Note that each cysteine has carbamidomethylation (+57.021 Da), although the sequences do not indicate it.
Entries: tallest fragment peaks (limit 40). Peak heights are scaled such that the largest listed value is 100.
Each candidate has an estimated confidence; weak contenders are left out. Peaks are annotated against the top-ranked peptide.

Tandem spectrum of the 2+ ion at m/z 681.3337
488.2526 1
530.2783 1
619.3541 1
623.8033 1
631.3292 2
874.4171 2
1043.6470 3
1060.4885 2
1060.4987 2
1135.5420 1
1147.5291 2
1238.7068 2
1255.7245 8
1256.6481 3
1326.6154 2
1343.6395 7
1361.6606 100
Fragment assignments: 530.28 = y4; 631.33 = y5; 874.42 = y7; 1060.50 = y8; 1147.53 = y9; 488.25 = b3; 1361.66 = precursor
Candidate sequences: {"K[hydroxyisobutyryl]SWNETFHAR": "40%", "none of these": "60%"}

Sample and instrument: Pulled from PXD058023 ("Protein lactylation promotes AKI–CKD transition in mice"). Species of origin: Mus musculus. Protease for the digest: trypsin. Run on timsTOF Pro. These are deconvoluted peaks, so an ion of higher charge, the precursor included, can appear at its 1+ m/z.